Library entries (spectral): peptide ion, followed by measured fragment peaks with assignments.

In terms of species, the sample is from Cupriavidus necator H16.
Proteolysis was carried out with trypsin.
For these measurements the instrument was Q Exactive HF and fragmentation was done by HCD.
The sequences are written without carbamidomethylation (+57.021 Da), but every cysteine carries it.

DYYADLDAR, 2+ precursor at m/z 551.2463
84.05 2
84.08 2
85.04 3
86.10 20 imm(L/I)
88.04 3 a1
91.05 1
101.07 1
102.06 2
110.07 7
119.05 1
120.08 6
129.10 2
136.08 74 imm(Y)
146.06 1
147.11 2
158.09 1 y1-NH3
175.12 8 y1
185.17 1
187.14 1
188.07 2
191.08 3
195.09 1
201.12 1
206.08 3
207.11 8 int YA-CO
215.14 1
229.13 2 y2-NH3
233.09 5
235.11 4 int YA
246.16 43 y2
251.10 100 a2
261.09 2 b2-H2O
272.18 2
279.10 25 b2
288.20 1
299.14 2
344.16 1 y3-NH3
350.13 4 int YAD
361.18 5 y3
389.21 1
396.16 2
397.14 1
412.20 1 y7^2+
416.30 1
442.16 3 b3
474.27 15 y4
494.23 3
497.25 1
519.29 3
545.34 2
589.29 25 y5
606.32 6
640.36 2
641.30 3
660.33 43 y6
705.39 3
720.33 2
731.44 2
802.45 2
818.48 2
823.39 45 y7
833.42 2
846.47 2
946.50 1
Estimated confidence: 0.99

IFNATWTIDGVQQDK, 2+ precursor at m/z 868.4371
120.08 41 imm(F)
129.10 9 y1-H2O
136.08 11
143.12 18
147.11 10 y1
158.09 9 int NA-CO
159.09 9 imm(W)
171.11 23
175.12 27
186.09 13 int NA
195.09 20
233.16 49 a2
242.15 26
248.11 9
261.16 40 b2
262.12 21 int FN
262.14 11 y2
266.12 16
269.12 14 int NAT-H2O
272.17 100
287.13 11 int NAT
333.16 13 int FNA
361.18 30
375.20 47 b3
379.21 11
385.15 11
390.20 14 y3
399.17 10
416.19 14
446.24 16 b4
500.25 11 y4-H2O
501.23 17 y4-NH3
513.21 15
518.26 27 y4
524.25 27
529.28 11 b5-H2O
547.29 9 b5
584.25 12
637.33 19
674.35 61 y6
715.36 10 b6-H2O
750.42 10
789.37 56 y7
821.45 10
859.41 9
902.46 42 y8
936.48 9
937.48 11
1003.51 87 y9
1051.51 12
1052.51 16
1125.46 9
1135.55 12
1166.06 13
1171.57 15 y10-H2O
1189.59 71 y10
1199.54 17
1282.58 10
1290.63 49 y11
1356.62 12
1357.63 14
1361.67 17 y12
1475.71 20 y13
1598.77 10
Estimated confidence: 0.99

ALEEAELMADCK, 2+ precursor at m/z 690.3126
102.06 11 imm(E)
110.07 6
120.08 2
129.10 7 y1-H2O
130.09 3 y1-NH3
136.08 3
147.11 8 y1
157.13 100 a2
173.09 2 int EA-CO
173.13 9
175.12 3
183.08 2 int EA-H2O
183.15 3
185.13 66 b2
201.09 14 int EA
201.12 4
211.14 2
213.09 3
215.14 6 int LE-CO
231.10 7 int EE-CO
241.08 8 int EE-H2O
243.13 11 int LE
259.09 17 int EE
272.12 3
272.17 2
284.12 3
289.13 3 y2-H2O
290.12 2 y2-NH3
296.16 3 b3-H2O
307.14 52 y2
312.12 13 int EEA-H2O
314.17 23 b3
330.13 13 int EEA
372.18 6 int LEE
383.16 2
385.21 3
401.17 3
404.16 2 y3-H2O
415.22 3 a4
422.17 22 y3
425.20 5 b4-H2O
441.16 10
443.21 12 b4
459.17 4 int EEAE
486.25 3 a5
493.21 38 y4
496.24 2 b5-H2O
514.25 5 b5
554.25 6
572.26 3
624.25 43 y5
643.29 6 b6
737.33 35 y6
753.41 2
756.38 2 b7
817.40 4
848.37 6 y7-H2O
866.38 28 y7
937.41 39 y8
1048.44 5 y9-H2O
1066.46 30 y9
1117.57 2
1177.49 7 y10-H2O
1195.50 28 y10
Estimated confidence: 0.99

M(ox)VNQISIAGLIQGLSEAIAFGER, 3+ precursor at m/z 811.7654
175.12 21 y1
186.09 9 int QG
219.12 16 a2
242.15 22 int QI
243.11 5 int NQ
247.11 12 b2
256.13 6
288.12 7 int SEA
299.17 18 int IQG
351.20 5
355.23 5 int LIQ
356.19 5 int NQI
361.15 7 b3
361.18 31 y3
369.21 13
392.70 5
424.26 5
425.21 5 b4-CH4SO
437.23 10
465.74 19
482.30 18
489.21 20 b4
508.25 39 y4
522.28 13
574.30 8 a5
578.82 7
579.29 60 y5
595.38 11
602.30 32 b5
630.32 9 y12-H2O^2+
666.42 13
671.31 7 b6-H2O
671.37 17
689.33 11 b6
692.37 39 y6
732.39 10
740.43 8
763.41 45 y7
784.40 16 b7-H2O
802.41 11 b7
845.47 12
873.45 12 b8
892.45 39 y8
894.43 10
912.46 15 b9-H2O
930.47 47 b9
958.56 11
979.48 94 y9
1007.52 8
1025.55 15 b10-H2O
1029.59 19
1043.56 31 b10
1053.52 11
1092.57 23 y10
1131.57 6 y11-H2O
1142.68 14
1149.59 100 y11
1156.64 9 b11
1255.76 7
1259.64 9 y12-H2O
1260.63 20 y12-NH3
1277.65 60 y12
1341.72 5 b13
1390.73 13 y13
Estimated confidence: 0.99